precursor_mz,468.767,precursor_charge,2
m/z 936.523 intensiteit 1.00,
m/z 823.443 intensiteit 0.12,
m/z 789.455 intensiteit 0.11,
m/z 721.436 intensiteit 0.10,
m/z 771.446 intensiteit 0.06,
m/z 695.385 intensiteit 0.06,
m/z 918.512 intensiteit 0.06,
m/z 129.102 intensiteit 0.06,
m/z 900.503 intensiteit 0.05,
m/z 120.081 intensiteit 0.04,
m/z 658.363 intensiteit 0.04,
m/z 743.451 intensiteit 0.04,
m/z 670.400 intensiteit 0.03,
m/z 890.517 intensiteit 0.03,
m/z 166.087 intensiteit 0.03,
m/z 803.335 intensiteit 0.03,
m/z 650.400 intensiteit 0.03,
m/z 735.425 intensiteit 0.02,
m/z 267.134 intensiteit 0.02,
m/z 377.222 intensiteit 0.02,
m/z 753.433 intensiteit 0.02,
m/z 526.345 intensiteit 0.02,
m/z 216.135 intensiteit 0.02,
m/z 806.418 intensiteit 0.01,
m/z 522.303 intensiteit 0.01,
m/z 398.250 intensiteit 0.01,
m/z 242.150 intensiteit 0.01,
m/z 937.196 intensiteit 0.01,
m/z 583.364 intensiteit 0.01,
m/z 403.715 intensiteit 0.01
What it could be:
1. IQRKGSTF (0.99)
Monoisotopic mass: 935.5189 Da | Explained intensity: 73% | Bonds covered: 7 of 7 | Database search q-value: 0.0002 | Protein match: NHS-like protein 3 (NHSL3, Q9P206) | Measured neutral mass: 935.519 Da | Residues the ladder does not order: none
Identified fragments:
m/z 936.523 intensiteit 1.00 = precursor,
m/z 823.443 intensiteit 0.12 = y7,
m/z 789.455 intensiteit 0.11 = ?,
m/z 721.436 intensiteit 0.10 = ?,
m/z 771.446 intensiteit 0.06 = b7,
m/z 695.385 intensiteit 0.06 = y6,
m/z 918.512 intensiteit 0.06 = ?,
m/z 129.102 intensiteit 0.06 = ?,
m/z 900.503 intensiteit 0.05 = ?,
m/z 120.081 intensiteit 0.04 = Imm-F,
m/z 658.363 intensiteit 0.04 = ?,
m/z 743.451 intensiteit 0.04 = a7,
m/z 670.400 intensiteit 0.03 = b6,
m/z 890.517 intensiteit 0.03 = ?,
m/z 166.087 intensiteit 0.03 = y1,
m/z 803.335 intensiteit 0.03 = ?,
m/z 650.400 intensiteit 0.03 = ?,
m/z 735.425 intensiteit 0.02 = ?,
m/z 267.134 intensiteit 0.02 = y2,
m/z 377.222 intensiteit 0.02 = b7-18^2+,
m/z 753.433 intensiteit 0.02 = b7-18,
m/z 526.345 intensiteit 0.02 = b4,
m/z 216.135 intensiteit 0.02 = ?,
m/z 806.418 intensiteit 0.01 = y7-17,
m/z 522.303 intensiteit 0.01 = ?,
m/z 398.250 intensiteit 0.01 = b3,
m/z 242.150 intensiteit 0.01 = b2,
m/z 937.196 intensiteit 0.01 = ?,
m/z 583.364 intensiteit 0.01 = b5,
m/z 403.715 intensiteit 0.01 = y7-17^2+

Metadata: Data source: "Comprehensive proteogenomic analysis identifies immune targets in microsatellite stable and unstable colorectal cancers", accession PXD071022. Organism of origin: Homo sapiens. Sample conditions: material: primary tumor tissue (colon); clinical group: colorectal adenocarcinoma; extract: HLA class I peptides (W6/32 immunoprecipitation). Enzyme: none (no digestion step). Spectra from Orbitrap Ascend.